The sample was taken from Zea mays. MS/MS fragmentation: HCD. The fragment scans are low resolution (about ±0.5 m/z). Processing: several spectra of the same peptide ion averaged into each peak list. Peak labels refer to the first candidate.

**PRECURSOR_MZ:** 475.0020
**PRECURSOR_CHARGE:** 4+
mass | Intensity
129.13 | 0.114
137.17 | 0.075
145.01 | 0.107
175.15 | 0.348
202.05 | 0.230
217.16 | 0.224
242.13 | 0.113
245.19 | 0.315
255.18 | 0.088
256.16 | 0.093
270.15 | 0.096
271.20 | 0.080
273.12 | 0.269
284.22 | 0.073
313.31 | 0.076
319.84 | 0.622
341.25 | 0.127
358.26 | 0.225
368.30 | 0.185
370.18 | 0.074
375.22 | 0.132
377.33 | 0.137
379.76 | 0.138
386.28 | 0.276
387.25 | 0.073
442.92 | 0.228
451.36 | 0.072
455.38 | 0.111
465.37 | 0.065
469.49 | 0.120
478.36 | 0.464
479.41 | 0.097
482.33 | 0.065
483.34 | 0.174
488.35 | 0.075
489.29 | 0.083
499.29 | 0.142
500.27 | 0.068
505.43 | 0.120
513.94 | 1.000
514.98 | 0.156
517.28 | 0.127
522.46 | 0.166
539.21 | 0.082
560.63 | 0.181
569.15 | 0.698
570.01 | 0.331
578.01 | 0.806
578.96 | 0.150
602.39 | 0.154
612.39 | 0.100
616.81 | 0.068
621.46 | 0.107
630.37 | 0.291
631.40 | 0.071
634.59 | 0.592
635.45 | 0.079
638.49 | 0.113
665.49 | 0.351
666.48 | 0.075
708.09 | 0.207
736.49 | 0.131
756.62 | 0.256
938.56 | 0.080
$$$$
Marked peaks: 175.15: y1 +R | 539.21: y4 +AHR | 270.15: y4++ | 638.49: y5 +V | 319.84: y5++ | 377.33: y6++ +D | 442.92: y7++ +M | 478.36: y8++ +A | 513.94: y9++ +A | 578.01: y10++ +Q | 634.59: y11++ +L | 708.09: y12++ +F | 756.62: y13++ +P | 145.01: b2 +SG | 202.05: b3 +G | 273.12: b4 +A | 137.17: b4++ | 386.28: b5 +L | 483.34: b6 +P | 630.37: b7 +F | 313.31: y2-H2O | 451.36: y3-NH3 | 255.18: b4-H2O | 465.37: b6-H2O | 612.39: b7-H2O | 245.19: a4 | 358.26: a5 | 602.39: a7 | 621.46: b13-H2O++ or y5-NH3 | 387.25: b5 isotope | 631.40: b7 isotope
Proposed peptide: SGGALPFLQAAMDVAHRR (0.99)
Elemental formula: C82H133N27O23S
Share of listed intensity explained: 62%
Cleavages seen: 14 of 17
Order not shown by the fragments: S1-G2, A15-R17